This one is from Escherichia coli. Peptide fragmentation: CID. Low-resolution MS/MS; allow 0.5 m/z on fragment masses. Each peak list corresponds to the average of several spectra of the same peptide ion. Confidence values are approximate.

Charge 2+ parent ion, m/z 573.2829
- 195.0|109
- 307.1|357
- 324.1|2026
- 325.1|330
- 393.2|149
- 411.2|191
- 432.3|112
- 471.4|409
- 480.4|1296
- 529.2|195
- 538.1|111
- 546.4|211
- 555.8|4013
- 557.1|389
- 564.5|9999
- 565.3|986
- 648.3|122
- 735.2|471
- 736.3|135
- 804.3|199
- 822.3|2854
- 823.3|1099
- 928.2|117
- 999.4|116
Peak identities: 432.3 y_4+; 735.2 y_7+ +SSE; 822.3 y_8+ +S; 480.4 y_9++ +H; 324.1 b_2+ +WH; 999.4 b_9+; 471.4 y_9-H2O++; 307.1 b_2-NH3+; 557.1 a_5+; 564.5 parent-H2O++; 736.3 y_7+ isotope; 823.3 y_8+ isotope
Ranking: {"WHSSSETIAK": "confident, 99%"}
PTMs: none | Molecular formula: C50H76N14O17 | Bonds covered: 5 of 9 | Protein: Alkyl hydroperoxide reductase C (ahpC, P0AE08) | Protein positions: 82-91 | Species: Escherichia coli | Order not shown by the fragments: S4-E6, T7-A9